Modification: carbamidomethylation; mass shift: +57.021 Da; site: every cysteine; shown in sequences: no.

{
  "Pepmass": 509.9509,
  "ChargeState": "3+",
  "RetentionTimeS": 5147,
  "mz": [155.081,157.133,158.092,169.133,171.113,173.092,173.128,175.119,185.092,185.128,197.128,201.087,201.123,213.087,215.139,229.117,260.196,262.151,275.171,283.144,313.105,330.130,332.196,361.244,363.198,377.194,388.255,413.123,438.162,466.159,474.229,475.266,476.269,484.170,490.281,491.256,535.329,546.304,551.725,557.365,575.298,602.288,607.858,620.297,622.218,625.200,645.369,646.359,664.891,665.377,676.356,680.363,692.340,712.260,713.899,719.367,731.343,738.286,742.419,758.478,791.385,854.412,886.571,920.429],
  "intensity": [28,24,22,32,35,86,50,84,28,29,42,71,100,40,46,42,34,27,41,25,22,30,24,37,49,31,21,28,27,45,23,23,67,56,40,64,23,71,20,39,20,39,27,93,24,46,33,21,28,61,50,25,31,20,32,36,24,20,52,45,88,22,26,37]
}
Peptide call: TPDQLREDLVTLK
Confidence: probable, 90%
Alternatives: none in contention
PTMs: none
Calculated monoisotopic mass: 1526.8304 Da
Precursor mass error: +0.3 ppm
Intensity explained: 12%
Backbone bonds with an ion: 5 of 12
Species: Ruegeria pomeroyi
Observed mass: 1526.831 Da
Peak assignments: a(2) = 171.113; y(2) = 260.196; y(3) = 361.244; y(12)(3+) = 476.269; b(10)-H2O(2+) = 575.298; y(10)(2+) = 607.858; y(11)(2+) = 665.377; y(12)(2+) = 713.899
Further peaks fit a co-eluting peptide: CDHPDIEQFIGAK/3 at m/z 510.57, with y(3) = 275.171; y(4) = 388.255; b(3) = 413.123; b(5) = 625.200; b(6) = 738.286

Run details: Organisms in this study: Alteromonas macleodii and Ruegeria pomeroyi DSS-3. Digestion protease: trypsin. Instrument: Orbitrap Fusion.